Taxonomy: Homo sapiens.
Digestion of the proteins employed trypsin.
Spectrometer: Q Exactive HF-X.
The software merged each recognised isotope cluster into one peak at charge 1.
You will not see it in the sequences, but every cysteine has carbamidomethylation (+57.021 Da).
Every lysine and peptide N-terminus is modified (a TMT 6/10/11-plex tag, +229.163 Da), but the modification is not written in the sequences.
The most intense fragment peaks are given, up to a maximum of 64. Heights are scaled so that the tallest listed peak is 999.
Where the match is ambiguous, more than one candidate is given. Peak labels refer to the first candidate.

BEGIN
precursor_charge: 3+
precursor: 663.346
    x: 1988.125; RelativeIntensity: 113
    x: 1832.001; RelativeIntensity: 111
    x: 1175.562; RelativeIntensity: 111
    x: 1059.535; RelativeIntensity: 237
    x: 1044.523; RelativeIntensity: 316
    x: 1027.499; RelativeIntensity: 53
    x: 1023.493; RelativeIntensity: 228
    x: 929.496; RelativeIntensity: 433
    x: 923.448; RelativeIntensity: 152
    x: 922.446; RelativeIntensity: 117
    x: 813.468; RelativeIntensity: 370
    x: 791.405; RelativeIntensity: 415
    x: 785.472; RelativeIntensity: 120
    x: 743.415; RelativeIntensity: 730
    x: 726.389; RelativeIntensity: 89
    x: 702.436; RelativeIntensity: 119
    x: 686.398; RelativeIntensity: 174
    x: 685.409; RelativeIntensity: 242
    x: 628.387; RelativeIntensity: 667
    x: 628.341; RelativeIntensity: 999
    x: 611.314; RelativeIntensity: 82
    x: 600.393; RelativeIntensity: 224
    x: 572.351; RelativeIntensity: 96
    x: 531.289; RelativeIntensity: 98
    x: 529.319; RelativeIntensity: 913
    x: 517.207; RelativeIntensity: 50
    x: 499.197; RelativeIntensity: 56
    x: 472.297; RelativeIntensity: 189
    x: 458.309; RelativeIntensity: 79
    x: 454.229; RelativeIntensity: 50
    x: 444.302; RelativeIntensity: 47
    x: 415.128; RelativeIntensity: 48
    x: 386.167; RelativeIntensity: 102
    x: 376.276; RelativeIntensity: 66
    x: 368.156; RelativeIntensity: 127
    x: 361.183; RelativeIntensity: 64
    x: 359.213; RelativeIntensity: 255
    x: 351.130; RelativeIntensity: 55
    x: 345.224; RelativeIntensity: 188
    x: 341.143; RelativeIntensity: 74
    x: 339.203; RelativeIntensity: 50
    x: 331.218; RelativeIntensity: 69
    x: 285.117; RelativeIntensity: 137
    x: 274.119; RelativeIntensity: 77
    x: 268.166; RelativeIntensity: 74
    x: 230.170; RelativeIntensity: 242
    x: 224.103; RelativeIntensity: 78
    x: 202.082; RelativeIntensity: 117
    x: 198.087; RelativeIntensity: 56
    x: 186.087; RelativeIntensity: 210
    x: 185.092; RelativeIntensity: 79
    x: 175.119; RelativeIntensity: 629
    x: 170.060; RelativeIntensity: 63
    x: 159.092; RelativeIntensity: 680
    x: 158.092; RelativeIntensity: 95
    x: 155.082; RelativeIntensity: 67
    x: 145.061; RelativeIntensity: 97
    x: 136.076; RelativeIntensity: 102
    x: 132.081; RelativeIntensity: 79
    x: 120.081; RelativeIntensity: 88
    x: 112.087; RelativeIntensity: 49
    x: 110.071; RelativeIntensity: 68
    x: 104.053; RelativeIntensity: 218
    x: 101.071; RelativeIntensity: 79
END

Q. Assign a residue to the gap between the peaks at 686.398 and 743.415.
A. Observed difference: 57.017. Matching residue: glycine (G). Residue mass: 57.021.

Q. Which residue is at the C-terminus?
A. Arginine, written R.

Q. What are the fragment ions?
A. y1 +R (175.119) | y3 +GL (345.224) | y4 +L (458.309) | y5 +N (572.351) | y6 +N (686.398) | y7 +G (743.415) | y8 +W (929.496) | y9 +D (1044.523) | y10 +M (1175.562) | b1 +E (359.213) | b2 +L (472.297) | b3 +G (529.319) | b4 +V (628.387) | b5 +G (685.409) | b6 +Q (813.468) | b8 +MD (1059.535) | y1-NH3 (158.092) | y7-NH3 (726.389) | y9-NH3 (1027.499) | a1 (331.218) | a2 (444.302) | a4 (600.393) | a6 (785.472) | internal-GQ (186.087) | Q immonium (101.071) | M immonium (104.053) | R-NH3 immonium (112.087) | W immonium (159.092) | whole tag (230.170)

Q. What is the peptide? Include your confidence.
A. ELGVGQMDWGNNLGLR (confidence 99%)

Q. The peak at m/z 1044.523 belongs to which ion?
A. The peak at m/z 1044.523 is y9: the last 9 residues (DWGNNLGLR), charge 1+.

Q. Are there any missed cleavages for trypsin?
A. Zero missed sites.